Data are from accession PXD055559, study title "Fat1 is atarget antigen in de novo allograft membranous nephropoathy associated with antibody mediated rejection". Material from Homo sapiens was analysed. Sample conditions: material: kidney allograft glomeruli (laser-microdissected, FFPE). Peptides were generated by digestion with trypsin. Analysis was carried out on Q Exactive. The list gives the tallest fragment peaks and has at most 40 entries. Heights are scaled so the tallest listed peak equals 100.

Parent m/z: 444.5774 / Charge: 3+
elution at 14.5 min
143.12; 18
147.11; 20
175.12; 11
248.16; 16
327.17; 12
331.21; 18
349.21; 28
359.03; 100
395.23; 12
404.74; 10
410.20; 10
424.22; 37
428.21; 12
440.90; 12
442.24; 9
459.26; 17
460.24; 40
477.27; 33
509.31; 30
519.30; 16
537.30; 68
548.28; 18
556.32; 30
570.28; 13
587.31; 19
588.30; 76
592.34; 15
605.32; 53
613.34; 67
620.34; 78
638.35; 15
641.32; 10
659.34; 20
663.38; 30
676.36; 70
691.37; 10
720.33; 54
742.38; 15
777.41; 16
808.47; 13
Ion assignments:
y1 147.11
y2 248.16
b3-H2O 327.17
y3 349.21
b4-H2O 424.22
y4-H2O 459.26
y4-NH3 460.24
y4 477.27
b5-H2O 537.30
y5-H2O 587.31
y5-NH3 588.30
y5 605.32
b6-H2O 638.35
y6-NH3 659.34
y6 676.36
y7 777.41
Peptide: ESKPLTAQQTTK
Confidence in the match: 0.99
Competing matches: -
Modifications: none
Monoisotopic mass: 1330.7092 Da
Bond coverage: 7 of 11
Protein match: Fibronectin (FN1, P02751)